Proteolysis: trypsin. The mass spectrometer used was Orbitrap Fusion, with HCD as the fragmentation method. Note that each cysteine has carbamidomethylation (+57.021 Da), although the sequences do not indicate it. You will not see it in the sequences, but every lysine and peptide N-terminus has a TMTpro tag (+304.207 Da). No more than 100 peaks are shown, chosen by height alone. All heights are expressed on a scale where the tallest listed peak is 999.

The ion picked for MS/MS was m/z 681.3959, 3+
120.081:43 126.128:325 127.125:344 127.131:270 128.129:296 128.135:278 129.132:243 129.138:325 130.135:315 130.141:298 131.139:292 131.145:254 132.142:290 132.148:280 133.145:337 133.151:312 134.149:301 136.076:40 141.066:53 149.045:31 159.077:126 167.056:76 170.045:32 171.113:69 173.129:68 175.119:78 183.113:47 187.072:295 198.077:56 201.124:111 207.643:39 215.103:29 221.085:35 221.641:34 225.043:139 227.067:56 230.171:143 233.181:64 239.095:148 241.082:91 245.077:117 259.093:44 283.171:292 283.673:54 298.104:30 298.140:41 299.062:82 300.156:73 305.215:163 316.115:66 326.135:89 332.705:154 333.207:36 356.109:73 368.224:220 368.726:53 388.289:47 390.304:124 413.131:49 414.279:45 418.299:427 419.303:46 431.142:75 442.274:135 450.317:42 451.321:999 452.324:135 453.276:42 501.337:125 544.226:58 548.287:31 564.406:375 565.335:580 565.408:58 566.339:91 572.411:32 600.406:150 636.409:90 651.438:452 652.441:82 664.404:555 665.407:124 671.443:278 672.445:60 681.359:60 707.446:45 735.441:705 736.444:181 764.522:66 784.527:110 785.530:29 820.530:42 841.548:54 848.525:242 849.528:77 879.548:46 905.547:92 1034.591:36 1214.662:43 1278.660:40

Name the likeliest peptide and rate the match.
IM(ox)VALGEEDLSIK (prob. 99%)

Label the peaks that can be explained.
y1+	451.321
b4+	735.441
b2+	565.335
b3+	664.404
y3+	651.438
b1+	418.299
y2+	564.406
reporter	127.125
reporter	133.145
reporter	129.138
reporter	126.128
reporter	130.135
reporter	133.151
reporter	134.149
reporter	130.141
reporter	128.129
int GE	187.072
reporter	131.139
reporter	132.142
reporter	132.148
reporter	128.135
b4-CH4SO+	671.443
reporter	127.131
reporter	131.145
reporter	129.132
b5+	848.525
b4+ isotope	736.444
cleaved tag	305.215
b3-CH4SO+	600.406
y1+ isotope	452.324
int GE-CO	159.077
b2-CH4SO+	501.337
a1+	390.304
b3+ isotope	665.407
int ED	245.077
int LS	201.124
b5-CH4SO+	784.527
b6+	905.547
int EE-H2O	241.082
b2+ isotope	566.339
a3+	636.409
y3+ isotope	652.441
b5+ isotope	849.528
int GEED	431.142
int LGE	300.156
int VA	171.113
int LS-CO	173.129
int GEE	316.115
y4+	764.522
b4-CH4SO+ isotope	672.445
y2+ isotope	565.408
int ED-H2O	227.067
b6-CH4SO+	841.548
int LS-H2O	183.113
b1+ isotope	419.303
y5+	879.548
a4+	707.446
int EE	259.093
b9-CH4SO+	1214.662
a5+	820.530
b9+	1278.660
b7+	1034.591
int GEE-H2O	298.104
b5-CH4SO+ isotope	785.530

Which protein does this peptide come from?
[Pyruvate dehydrogenase (acetyl-transferring)] kinase isozyme 2, mitochondrial (Pdk2, Q64536), residues 275 to 287.